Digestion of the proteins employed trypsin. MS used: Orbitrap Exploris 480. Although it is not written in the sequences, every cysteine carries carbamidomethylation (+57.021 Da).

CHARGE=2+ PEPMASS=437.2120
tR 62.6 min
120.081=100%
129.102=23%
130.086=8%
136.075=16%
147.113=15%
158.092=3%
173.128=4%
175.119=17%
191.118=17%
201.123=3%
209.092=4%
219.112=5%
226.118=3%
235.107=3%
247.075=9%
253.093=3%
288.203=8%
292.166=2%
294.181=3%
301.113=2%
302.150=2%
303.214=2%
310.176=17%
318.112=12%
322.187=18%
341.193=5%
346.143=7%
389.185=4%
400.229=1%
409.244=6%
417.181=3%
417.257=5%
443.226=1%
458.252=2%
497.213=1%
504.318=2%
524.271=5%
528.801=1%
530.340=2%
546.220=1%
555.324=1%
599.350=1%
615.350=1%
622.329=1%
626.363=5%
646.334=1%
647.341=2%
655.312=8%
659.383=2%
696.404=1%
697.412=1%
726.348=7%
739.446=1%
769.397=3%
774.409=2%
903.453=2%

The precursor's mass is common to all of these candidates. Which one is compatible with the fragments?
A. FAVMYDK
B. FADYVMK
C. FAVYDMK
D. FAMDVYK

D, that is, FAMDVYK. Matching the b and y ions to the spectrum gives 4 for A, 4 for B, 4 for C and 7 for D.

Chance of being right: 0.99
Fragment matches:
120.081  Imm-F
129.102  y1-H2O
130.086  y1-NH3
136.075  Imm-Y
147.113  y1
191.118  a2
219.112  b2
247.075  int. MD
292.166  y2-H2O
310.176  y2
318.112  int. AMD
346.143  int. MDV
409.244  y3
417.181  int. AMDV
524.271  y4
655.312  y5
726.348  y6